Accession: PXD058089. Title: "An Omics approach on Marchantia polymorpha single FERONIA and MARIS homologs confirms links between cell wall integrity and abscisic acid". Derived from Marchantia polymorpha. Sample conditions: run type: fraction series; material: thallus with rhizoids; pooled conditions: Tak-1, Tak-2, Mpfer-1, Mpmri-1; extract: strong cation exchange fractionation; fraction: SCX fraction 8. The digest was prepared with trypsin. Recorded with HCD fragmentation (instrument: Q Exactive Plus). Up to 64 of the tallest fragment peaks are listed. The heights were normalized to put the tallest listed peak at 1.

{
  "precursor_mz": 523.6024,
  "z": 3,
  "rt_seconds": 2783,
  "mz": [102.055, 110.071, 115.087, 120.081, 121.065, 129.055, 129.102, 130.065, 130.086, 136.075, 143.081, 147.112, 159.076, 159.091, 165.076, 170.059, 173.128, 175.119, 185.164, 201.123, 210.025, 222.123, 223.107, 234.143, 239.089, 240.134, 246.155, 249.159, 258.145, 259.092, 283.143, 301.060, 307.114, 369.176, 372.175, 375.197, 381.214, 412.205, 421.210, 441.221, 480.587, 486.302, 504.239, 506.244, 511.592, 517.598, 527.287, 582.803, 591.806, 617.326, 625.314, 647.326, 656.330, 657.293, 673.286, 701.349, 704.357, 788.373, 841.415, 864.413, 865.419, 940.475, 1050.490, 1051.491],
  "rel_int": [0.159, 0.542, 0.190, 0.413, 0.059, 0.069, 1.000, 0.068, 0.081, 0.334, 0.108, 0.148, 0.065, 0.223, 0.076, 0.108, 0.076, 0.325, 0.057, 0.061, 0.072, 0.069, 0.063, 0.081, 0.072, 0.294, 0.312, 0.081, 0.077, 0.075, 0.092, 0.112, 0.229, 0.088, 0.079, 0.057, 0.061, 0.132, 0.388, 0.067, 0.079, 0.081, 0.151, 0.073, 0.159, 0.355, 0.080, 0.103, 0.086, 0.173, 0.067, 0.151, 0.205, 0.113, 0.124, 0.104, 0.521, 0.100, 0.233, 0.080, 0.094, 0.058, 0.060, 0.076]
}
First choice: EKEELVHSLEEAR - 99%
Modified residues: none | Molecular formula: C66H109N19O25 | Monoisotopic mass: 1567.7842 Da | Error: +0.7 ppm | Explained intensity: 49% | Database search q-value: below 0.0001 | Observed mass: 1567.785 Da
Peak annotations: 102.055 a_1+, 110.071 imm H, 121.065 b_2-NH3++, 173.128 int SL-CO, 175.119 y_1+, 201.123 int SL, 240.134 b_2-H2O+, 246.155 y_2+, 258.145 b_2+, 259.092 int EE, 369.176 b_3-H2O+, 372.175 int EEL, 375.197 y_3+, 412.205 y_7-H2O++, 421.210 y_7++, 480.587 y_12+++, 504.239 y_4+, 517.598 precursor-H2O+++, 527.287 y_9++, 582.803 y_10-H2O++, 591.806 y_10++, 617.326 y_5+, 647.326 y_11-H2O++, 656.330 y_11++, 704.357 y_6+, 841.415 y_7+, 940.475 y_8+